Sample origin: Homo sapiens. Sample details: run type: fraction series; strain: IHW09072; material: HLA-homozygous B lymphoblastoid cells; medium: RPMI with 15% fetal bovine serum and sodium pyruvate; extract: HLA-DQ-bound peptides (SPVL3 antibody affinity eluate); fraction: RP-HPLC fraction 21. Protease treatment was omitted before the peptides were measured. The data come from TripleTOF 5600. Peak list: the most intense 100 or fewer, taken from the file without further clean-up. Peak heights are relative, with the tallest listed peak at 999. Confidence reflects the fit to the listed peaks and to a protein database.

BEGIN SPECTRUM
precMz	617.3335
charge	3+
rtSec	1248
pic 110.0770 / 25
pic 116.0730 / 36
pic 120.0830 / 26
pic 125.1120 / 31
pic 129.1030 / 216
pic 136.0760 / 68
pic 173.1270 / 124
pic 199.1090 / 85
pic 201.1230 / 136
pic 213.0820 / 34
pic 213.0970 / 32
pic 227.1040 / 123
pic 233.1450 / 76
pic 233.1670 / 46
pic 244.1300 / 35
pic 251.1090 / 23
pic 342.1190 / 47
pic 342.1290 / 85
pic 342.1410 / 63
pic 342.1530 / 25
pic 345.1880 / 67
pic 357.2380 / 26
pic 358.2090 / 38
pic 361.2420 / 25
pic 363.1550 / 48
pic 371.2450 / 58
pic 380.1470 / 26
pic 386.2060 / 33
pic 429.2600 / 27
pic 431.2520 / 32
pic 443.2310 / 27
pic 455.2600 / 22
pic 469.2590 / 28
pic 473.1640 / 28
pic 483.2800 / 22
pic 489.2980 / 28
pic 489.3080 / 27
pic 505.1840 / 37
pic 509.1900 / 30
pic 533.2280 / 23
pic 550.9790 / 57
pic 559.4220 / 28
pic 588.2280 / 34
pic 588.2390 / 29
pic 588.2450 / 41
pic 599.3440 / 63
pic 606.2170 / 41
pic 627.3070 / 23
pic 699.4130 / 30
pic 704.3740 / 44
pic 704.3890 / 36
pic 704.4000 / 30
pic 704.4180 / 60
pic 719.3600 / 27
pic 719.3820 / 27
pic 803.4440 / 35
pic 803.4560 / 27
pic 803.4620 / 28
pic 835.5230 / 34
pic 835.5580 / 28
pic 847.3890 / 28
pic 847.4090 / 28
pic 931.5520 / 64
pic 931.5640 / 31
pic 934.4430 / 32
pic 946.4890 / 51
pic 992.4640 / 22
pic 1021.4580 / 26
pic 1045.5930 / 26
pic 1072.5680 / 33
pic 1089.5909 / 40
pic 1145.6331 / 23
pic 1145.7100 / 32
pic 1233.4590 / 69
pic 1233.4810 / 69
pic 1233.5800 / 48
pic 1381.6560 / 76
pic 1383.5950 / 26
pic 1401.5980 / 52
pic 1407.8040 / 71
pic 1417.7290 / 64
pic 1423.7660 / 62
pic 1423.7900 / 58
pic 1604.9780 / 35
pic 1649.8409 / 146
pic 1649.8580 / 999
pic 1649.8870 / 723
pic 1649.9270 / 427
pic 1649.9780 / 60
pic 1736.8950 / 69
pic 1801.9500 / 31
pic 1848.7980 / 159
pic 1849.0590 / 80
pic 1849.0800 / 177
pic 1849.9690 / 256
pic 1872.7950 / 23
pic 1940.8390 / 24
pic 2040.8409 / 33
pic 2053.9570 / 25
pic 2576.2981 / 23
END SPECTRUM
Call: LSPEDYTLKVSQAGKTL
How sure: 99%
Other candidates: nothing close
Monoisotopic mass: 1848.9833 Da | Bonds covered: 10 of 16 | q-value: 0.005 | Precursor neutral mass: 1848.979 Da | Residues whose order the peaks leave open: P3-E4, D5-Y6, T7-L8, S11-Q12, A13-G14, T16-L17
Ions assigned:
233.1450  y2
361.2420  y3
489.3080  y5
704.3890  y7
803.4620  y8
931.5520  y9
1145.7100  y11
1423.7900  y13
1649.8870  y15
1736.8950  y16
201.1230  b2
599.3440  y6-H2O
173.1270  a2
342.1290  int(PED)
358.2090  int(AGKT)
380.1470  int(DYT)
386.2060  int(VSQA)
509.1900  int(EDYT)
136.0760  Imm-Y